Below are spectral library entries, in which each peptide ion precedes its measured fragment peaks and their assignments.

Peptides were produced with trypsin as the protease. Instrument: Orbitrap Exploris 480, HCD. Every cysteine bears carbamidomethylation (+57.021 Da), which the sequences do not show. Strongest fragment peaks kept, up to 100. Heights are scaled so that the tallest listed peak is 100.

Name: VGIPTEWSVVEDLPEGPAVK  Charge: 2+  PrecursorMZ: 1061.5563
120.081  7,
129.102  10 "a2",
133.043  7,
136.075  12,
149.035  4,
159.091  10 "imm(W)",
160.133  4,
171.113  6 "int(GI)",
172.057  4,
173.343  5,
175.119  4,
181.097  8 "int(PT-H2O)",
186.124  6,
199.107  15 "int(PT)",
199.483  4,
204.087  7,
206.830  4,
210.227  5,
215.139  7,
246.181  6 "y2",
248.070  6,
251.446  4,
270.144  5,
270.181  5 "b3",
288.464  4,
300.154  4,
310.139  28 "int(PTE-H2O)",
328.150  42 "int(PTE)",
345.176  7,
360.550  4,
414.270  14 "y4",
452.213  8 "int(PEGPA)",
471.291  39 "y5",
478.229  5,
484.239  5,
486.233  15,
514.228  30 "int(PTEW)",
551.283  11 "int(PEGPAV)",
569.329  8 "a6",
579.316  7 "b6-H2O",
583.251  15,
597.325  12 "b6",
600.335  9 "y6",
601.261  17 "int(PTEWS)",
670.319  8,
679.376  6 "y7-H2O",
682.318  21,
684.331  7,
697.387  97 "y7",
700.330  17 "int(PTEWSV)",
781.390  8,
783.405  12 "b7",
799.398  13,
810.470  41 "y8",
917.958  8 "y17-H2O++",
925.498  33 "y9",
926.965  38 "y17++",
928.434  5,
969.513  7,
978.382  6,
1043.467  16,
1045.505  10,
1054.538  76 "y10",
1056.525  5,
1138.537  8,
1153.607  100 "y11",
1205.620  13,
1252.679  45 "y12",
1259.473  6,
1276.608  5,
1339.707  80 "y13",
1525.785  45 "y14",
1654.831  10 "y15",
1755.873  15 "y16",
1852.921  14 "y17",
2117.792  6
Assignment confidence: 0.99

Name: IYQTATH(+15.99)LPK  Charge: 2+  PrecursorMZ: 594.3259
110.071  5 "imm(H)",
120.081  5,
129.102  8 "y1-H2O",
136.069  3,
136.076  90 "imm(Y)",
136.082  2,
140.071  3,
147.113  5 "y1",
148.060  2,
171.113  2,
173.092  5 "int(TA)",
175.119  4,
181.097  10,
185.092  7,
197.080  2,
202.118  3 "int(QT-CO)",
212.103  8 "int(QT-H2O)",
213.087  5,
226.155  16 "y2-H2O",
227.103  2,
230.114  7 "int(QT)",
238.119  3,
244.165  23 "y2",
249.160  87 "a2",
249.176  4,
251.152  2,
255.108  3 "int(TH(+15.99))",
256.129  3,
264.134  2 "int(YQ-CO)",
266.113  2,
275.103  5,
277.155  26 "b2",
277.173  2,
292.129  23 "int(YQ)",
294.181  3,
326.146  6 "int(ATH(+15.99))",
341.698  4 "y6++",
357.249  7 "y3",
367.162  2,
375.166  3 "int(YQT-H2O)",
383.215  3 "y7-H2O++",
385.172  4,
393.177  4 "int(YQT)",
405.213  6 "b3",
411.235  4,
427.193  9 "int(TATH(+15.99))",
429.729  3,
438.239  10,
438.733  13,
439.693  2,
447.245  43 "y8-H2O++",
447.281  3,
488.251  3 "b4-H2O",
493.277  7 "y4-NH3",
510.305  14 "y4",
512.284  5,
520.216  4,
520.264  14,
522.266  4,
528.778  5 "y9-H2O++",
537.245  3,
538.225  9,
540.278  20,
599.289  2,
611.351  44 "y5",
632.311  2,
633.296  4,
650.326  7,
651.314  7,
664.379  2 "y6-H2O",
668.338  3,
668.414  2,
682.388  49 "y6",
683.298  2,
683.320  2,
765.426  8 "y7-H2O",
783.343  4,
783.435  100 "y7",
783.530  2,
875.474  4,
876.459  8,
893.483  16 "y8-H2O",
894.468  39 "y8-NH3",
911.493  32 "y8",
1044.177  2,
1074.548  10 "y9"
Assignment confidence: 0.90

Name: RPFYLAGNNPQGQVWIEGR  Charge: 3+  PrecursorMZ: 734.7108
114.836  3,
115.086  18,
129.065  3 "int(AG)",
129.102  6,
136.075  14 "imm(Y)",
144.080  7,
147.112  5,
157.108  3 "y1-H2O",
159.091  6 "imm(W)",
171.091  9,
172.071  3 "int(GN)",
175.118  7 "y1",
186.087  6 "int(QG)",
195.076  4,
198.123  6 "int(PQ-CO)",
226.118  28 "int(PQ)",
232.140  25 "y2",
235.092  3,
254.160  5 "b2",
269.087  5,
272.175  3 "int(WI-CO)",
283.140  7 "int(PQG)",
284.175  6,
285.154  3 "int(GQV)",
286.154  3 "int(VW)",
293.112  9,
294.180  19,
300.168  6 "int(WI)",
306.107  6,
312.169  10,
340.124  4,
344.157  3 "y3-NH3",
361.182  21 "y3",
380.144  3,
394.170  3,
401.229  4 "b3",
405.212  15 "int(YLAG)",
411.197  8 "int(PQGQ)",
423.222  21,
441.212  16,
459.749  3,
474.265  23 "y4",
494.752  3,
501.196  3,
508.749  7 "b9-NH3++",
510.265  4 "int(PQGQV)",
517.263  11 "b9++",
528.278  3 "int(VWIE)",
536.304  8,
557.276  6 "b10-NH3++",
560.285  3,
564.291  11 "b4",
565.789  11 "b10++",
567.787  4,
574.286  6,
576.792  11 "y10-NH3++",
585.305  35 "y10++",
588.279  5,
591.312  4,
612.793  5,
616.787  4,
621.305  18 "b11-NH3++",
625.300  4,
649.381  6 "a5",
649.817  3 "b12-NH3++",
658.328  6 "b12++",
660.344  65 "y5",
677.375  19 "b5",
713.847  3 "b13-NH3++",
717.684  3,
720.418  4 "a6",
723.359  3,
729.033  2 "precursor-NH3+++",
748.412  20 "b6",
759.413  34 "y6",
805.433  14 "b7",
822.459  5,
870.446  3 "y7-NH3",
887.471  16 "y7",
891.481  7 "a8",
902.455  3 "b8-NH3",
918.492  5,
919.476  40 "b8",
927.466  7 "y8-NH3",
936.502  14,
944.492  100 "y8",
972.501  4,
988.498  8,
1005.523  23 "a9",
1015.506  4 "b9-H2O",
1016.493  18 "b9-NH3",
1033.518  77 "b9",
1055.524  11 "y9-NH3",
1072.550  19 "y9",
1134.563  2,
1152.579  5 "y10-NH3",
1169.603  38 "y10",
1258.631  4 "b11",
1315.648  3 "b12",
1443.710  3 "b13"
Assignment confidence: 0.99

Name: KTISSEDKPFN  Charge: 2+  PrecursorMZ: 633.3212
110.071  5,
115.021  2,
120.081  4 "imm(F)",
129.097  2,
129.102  100,
130.086  2,
133.043  3,
133.061  4 "y1",
147.113  3,
151.087  4,
160.042  2,
171.113  4,
175.119  6,
185.128  3,
187.144  7 "int(TI-CO)",
195.113  2,
197.165  4,
199.072  2,
201.123  3 "int(IS)",
212.139  5 "b2-H2O",
213.123  3 "b2-NH3",
215.139  3 "int(TI)",
217.133  8 "int(PF-CO)",
226.119  2,
227.067  2,
230.150  8 "b2",
241.082  2,
244.129  10 "int(DK)",
245.128  11 "int(PF)",
251.103  3,
252.036  5,
261.123  1,
272.172  3,
276.171  2,
280.128  5 "y2",
281.197  3,
299.207  4,
302.170  2 "int(TIS)",
304.114  3 "int(SSE)",
307.213  3,
315.239  3 "a3",
325.223  2 "b3-H2O",
332.109  2 "int(SED)",
337.150  3,
343.233  6 "b3",
360.155  2 "y3-NH3",
377.181  22 "y3",
377.210  2,
407.229  5,
412.256  3 "b4-H2O",
419.140  8 "int(SSED)",
430.267  2 "b4",
460.202  2 "int(SEDK)",
488.254  2 "y4-NH3",
493.759  2 "b9++",
505.275  7 "y4",
529.224  2,
532.223  2,
543.745  2,
544.785  2,
547.234  6,
553.297  4,
567.296  5 "b10++",
576.298  2,
602.307  2,
609.315  2,
611.669  2,
615.320  2,
616.315  2,
620.304  6 "y5",
624.315  7 "precursor-H2O++",
624.810  10 "precursor-NH3++",
646.342  3 "b6",
660.316  5,
697.585  2,
704.326  2,
712.369  2,
718.350  3,
743.359  3 "b7-H2O",
749.347  3 "y6",
761.367  10 "b7",
791.351  3,
819.354  2 "y7-NH3",
836.378  9 "y7",
839.380  3,
871.453  2 "b8-H2O",
889.461  10 "b8",
904.439  3,
906.388  4 "y8-NH3",
923.409  23 "y8",
977.484  2,
996.436  5,
1005.485  2,
1018.500  2,
1019.474  3 "y9-NH3",
1036.492  17 "y9",
1102.514  2,
1119.526  3 "y10-H2O",
1120.519  4 "y10-NH3",
1137.541  12 "y10"
Assignment confidence: 0.99